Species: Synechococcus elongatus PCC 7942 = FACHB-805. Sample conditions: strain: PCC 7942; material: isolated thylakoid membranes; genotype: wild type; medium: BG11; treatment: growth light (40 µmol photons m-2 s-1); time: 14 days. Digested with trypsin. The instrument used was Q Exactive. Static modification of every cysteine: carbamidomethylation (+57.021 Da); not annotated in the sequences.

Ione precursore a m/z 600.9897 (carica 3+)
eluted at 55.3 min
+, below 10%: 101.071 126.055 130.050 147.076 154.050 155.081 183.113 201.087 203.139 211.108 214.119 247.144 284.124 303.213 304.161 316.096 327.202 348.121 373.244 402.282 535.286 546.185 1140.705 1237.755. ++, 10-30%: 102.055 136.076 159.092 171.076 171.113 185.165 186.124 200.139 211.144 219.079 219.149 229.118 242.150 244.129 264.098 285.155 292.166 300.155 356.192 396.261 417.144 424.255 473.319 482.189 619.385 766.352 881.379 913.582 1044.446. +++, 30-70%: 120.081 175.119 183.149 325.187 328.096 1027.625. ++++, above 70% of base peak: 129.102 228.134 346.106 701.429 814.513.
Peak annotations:
m/z 175.119: y1 +R
m/z 303.213: y2 +K
m/z 402.282: y3 +V
m/z 473.319: y4 +A
m/z 701.429: y6 +VE
m/z 814.513: y7 +I
m/z 913.582: y8 +V
m/z 1027.625: y9 +N
m/z 1140.705: y10 +L
m/z 1237.755: y11 +P
m/z 619.385: y11^2+
m/z 346.106: b3-H2O
m/z 417.144: b4-H2O
m/z 546.185: b5-H2O
m/z 102.055: a1
m/z 300.155: VEA internal
m/z 325.187: PLN internal
m/z 327.202: LNV internal
m/z 348.121: M[Oxidation]AE internal
m/z 424.255: PLNV internal
Interpretation: ESM[Oxidation]AEPLNVIVEAVKR
How sure: very strong, 99%
Calculated mass: 1799.9451 Da
Error: +1.2 ppm
Share of listed intensity explained: 45%
Bonds covered: 10 of 15
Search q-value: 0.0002
From protein: Cell shape-determining protein MreB (mreB, Q31RI7)
Location: 254-269
Organism: Synechococcus elongatus